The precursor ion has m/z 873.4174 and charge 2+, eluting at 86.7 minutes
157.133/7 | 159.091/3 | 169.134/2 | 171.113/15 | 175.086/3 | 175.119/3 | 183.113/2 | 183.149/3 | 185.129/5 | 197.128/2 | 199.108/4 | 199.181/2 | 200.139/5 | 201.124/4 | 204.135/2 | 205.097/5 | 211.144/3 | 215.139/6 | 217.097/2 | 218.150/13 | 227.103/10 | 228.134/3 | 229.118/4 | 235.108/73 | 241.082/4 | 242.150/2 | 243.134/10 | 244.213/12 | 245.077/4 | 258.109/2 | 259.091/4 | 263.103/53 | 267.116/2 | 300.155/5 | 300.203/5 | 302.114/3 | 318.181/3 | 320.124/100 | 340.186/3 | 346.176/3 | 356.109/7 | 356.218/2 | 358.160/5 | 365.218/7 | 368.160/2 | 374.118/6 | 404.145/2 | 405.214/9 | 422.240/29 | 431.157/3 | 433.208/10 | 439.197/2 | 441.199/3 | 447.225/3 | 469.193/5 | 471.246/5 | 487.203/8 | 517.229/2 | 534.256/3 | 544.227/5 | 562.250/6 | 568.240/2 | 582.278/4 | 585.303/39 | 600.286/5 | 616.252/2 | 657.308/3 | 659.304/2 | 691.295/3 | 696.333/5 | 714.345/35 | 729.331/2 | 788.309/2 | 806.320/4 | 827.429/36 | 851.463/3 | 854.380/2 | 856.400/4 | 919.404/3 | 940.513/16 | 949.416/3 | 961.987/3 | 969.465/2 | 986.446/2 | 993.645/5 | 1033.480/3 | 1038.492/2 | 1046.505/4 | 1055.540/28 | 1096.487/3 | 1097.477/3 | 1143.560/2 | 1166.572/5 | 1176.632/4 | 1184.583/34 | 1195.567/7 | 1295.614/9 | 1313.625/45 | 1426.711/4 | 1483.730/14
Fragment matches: 218.150 = y2 +AK; 365.218 = y3 +F; 422.240 = y4 +G; 585.303 = y5 +Y; 714.345 = y6 +E; 827.429 = y7 +I; 940.513 = y8 +I; 1055.540 = y9 +D; 1184.583 = y10 +E; 1313.625 = y11 +E; 1426.711 = y12 +L; 1483.730 = y13 +G; 263.103 = b2 +DF; 320.124 = b3 +G; 433.208 = b4 +L; 562.250 = b5 +E; 691.295 = b6 +E; 806.320 = b7 +D; 919.404 = b8 +I; 200.139 = y2-H2O; 201.124 = y2-NH3; 405.214 = y4-NH3; 696.333 = y6-H2O; 1166.572 = y10-H2O; 1295.614 = y11-H2O; 302.114 = b3-H2O; 788.309 = b7-H2O; 235.108 = a2; 534.256 = a5; 171.113 = int. GL; 205.097 = int. FG; 215.139 = int. LE-CO; 229.118 = int. DI; 241.082 = int. EE-H2O; 243.134 = int. LE; 245.077 = int. ED; 259.091 = int. EE; 300.155 = int. GLE; 318.181 = int. FGL; 356.109 = int. EED-H2O; 356.218 = int. IIE; 358.160 = int. EDI; 368.160 = int. YGF; 374.118 = int. EED; 439.197 = int. YGFA; 447.225 = int. FGLE; 471.246 = int. EDII; 487.203 = int. LEED
Interpretation: DFGLEEDIIEYGFAK (firm, 99%)
Formula: C81H116N16O27
Share of listed intensity explained: 80%
Cleavages seen: 12 of 14
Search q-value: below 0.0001
Protein: Uncharacterized protein (EHI_095200, C4M4T2)
Location: 395-409
Protein's organism: Entamoeba histolytica
Neutral mass: 1744.820 Da
Order taken from the database: D1-F2, A14-K15

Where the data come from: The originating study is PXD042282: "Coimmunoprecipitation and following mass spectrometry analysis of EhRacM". Sample organism: Entamoeba histolytica HM-1:IMSS. Conditions of this sample: strain: HM-1:IMSS; material: trophozoites; genotype: empty vector (pEhEx-HA mock); treatment: DSP crosslinking; medium: BIS medium; extract: anti-HA co-immunoprecipitation eluate. The proteins underwent trypsin digestion. The data come from Orbitrap Fusion Lumos.